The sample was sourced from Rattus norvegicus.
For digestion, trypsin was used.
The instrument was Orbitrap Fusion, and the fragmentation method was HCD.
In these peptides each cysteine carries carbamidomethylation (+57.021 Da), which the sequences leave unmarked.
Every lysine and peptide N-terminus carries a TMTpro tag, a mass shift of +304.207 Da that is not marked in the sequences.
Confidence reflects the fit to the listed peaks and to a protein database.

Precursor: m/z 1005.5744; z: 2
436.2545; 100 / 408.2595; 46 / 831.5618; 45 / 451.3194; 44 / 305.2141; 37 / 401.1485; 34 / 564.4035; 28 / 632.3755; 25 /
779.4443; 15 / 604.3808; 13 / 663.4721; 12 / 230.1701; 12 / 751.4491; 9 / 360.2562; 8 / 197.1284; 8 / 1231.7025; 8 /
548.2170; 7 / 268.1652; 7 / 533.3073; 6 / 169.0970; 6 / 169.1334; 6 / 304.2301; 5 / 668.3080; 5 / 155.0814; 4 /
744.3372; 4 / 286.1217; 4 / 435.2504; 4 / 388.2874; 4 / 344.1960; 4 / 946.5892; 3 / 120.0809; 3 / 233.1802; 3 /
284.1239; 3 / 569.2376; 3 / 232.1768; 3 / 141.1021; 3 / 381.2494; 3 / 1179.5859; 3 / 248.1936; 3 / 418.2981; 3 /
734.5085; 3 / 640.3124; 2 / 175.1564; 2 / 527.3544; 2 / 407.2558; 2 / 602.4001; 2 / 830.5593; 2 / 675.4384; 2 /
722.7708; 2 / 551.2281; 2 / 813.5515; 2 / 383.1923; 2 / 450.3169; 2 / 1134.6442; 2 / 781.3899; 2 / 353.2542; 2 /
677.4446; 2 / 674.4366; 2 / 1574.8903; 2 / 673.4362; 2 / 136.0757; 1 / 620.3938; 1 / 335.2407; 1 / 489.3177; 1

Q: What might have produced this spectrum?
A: MPVFPGMDPAVLK
Match probability: 99%

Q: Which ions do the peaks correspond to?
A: 451.32 -> y_1; 564.40 -> y_2; 663.47 -> y_3; 734.51 -> y_4; 831.56 -> y_5; 946.59 -> y_6; 1134.64 -> y_8; 1231.70 -> y_9; 1574.89 -> y_12; 436.25 -> b_1; 533.31 -> b_2; 632.38 -> b_3; 779.44 -> b_4; 1179.59 -> b_8; 408.26 -> a_1; 604.38 -> a_3; 751.45 -> a_4; 141.10 -> internal-PA-28; 155.08 -> internal-PG; 169.10 -> internal-PA; 169.13 -> internal-PV-28; 197.13 -> internal-PV; 268.17 -> internal-PAV; 284.12 -> internal-DPA; 286.12 -> internal-PGM; 344.20 -> internal-PVF; 381.25 -> internal-PAVL; 383.19 -> internal-DPAV; 401.15 -> internal-PGMD; 569.24 -> internal-PGMDPA; 120.08 -> imm. F; 305.21 -> intact tag